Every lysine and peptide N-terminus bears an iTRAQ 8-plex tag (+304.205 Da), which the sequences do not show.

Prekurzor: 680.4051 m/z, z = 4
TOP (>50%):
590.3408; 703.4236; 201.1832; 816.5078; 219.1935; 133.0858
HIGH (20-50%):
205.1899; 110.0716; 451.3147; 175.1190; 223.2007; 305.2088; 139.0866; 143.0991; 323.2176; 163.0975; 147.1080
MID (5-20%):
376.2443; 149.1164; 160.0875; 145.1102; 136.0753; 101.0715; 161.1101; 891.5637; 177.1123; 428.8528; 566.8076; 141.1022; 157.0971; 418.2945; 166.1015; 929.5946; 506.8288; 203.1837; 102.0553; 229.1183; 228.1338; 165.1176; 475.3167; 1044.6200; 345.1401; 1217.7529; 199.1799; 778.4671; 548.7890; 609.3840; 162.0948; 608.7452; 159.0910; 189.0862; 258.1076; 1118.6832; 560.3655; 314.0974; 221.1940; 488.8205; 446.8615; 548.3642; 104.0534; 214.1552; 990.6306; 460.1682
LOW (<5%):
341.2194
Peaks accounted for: 590.34 -> b3, 703.42 -> b4, 816.51 -> b5, 175.12 -> y1, 305.21 -> intact tag, 376.24 -> b1, 101.07 -> immonium Q, 891.56 -> y5, 929.59 -> b6, 102.06 -> immonium E, 475.32 -> b2, 1044.62 -> b7, 345.14 -> int SEQ, 1217.75 -> y8, 778.47 -> y4, 609.38 -> y8++, 1118.68 -> y7, 990.63 -> y6, 460.17 -> int DSEQ, 341.22 -> int QIV
Suggested sequence: AVDLLLDSEQIVQVLGNKR
Confidence: firm, 99%
Not ruled out: none in contention
Modifications: only the fixed ones; Molecular formula: C106[13C]14H208N32[15N]2O36; Calculated mass: 2717.5901 Da; Bond coverage: 13 of 18; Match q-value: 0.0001; Protein: Peroxiredoxin-5 (A0A3Q1F747); Location: 135-153; Observed mass: 2717.591 Da; Order not fixed by the main ion series: S8-I11, G16-K18

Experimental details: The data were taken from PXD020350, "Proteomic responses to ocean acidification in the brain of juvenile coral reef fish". Origin (species): Acanthochromis polyacanthus. Conditions of this sample: material: whole brain; time: juvenile, 5 weeks old; extract: protein, tryptic peptides, SCX fractionated; mixed channels: control and elevated CO2 (short-term, long-term, inter-generational) for sensitive and tolerant parental phenotypes. The protease here was trypsin. Acquisition was done on Q Exactive HF.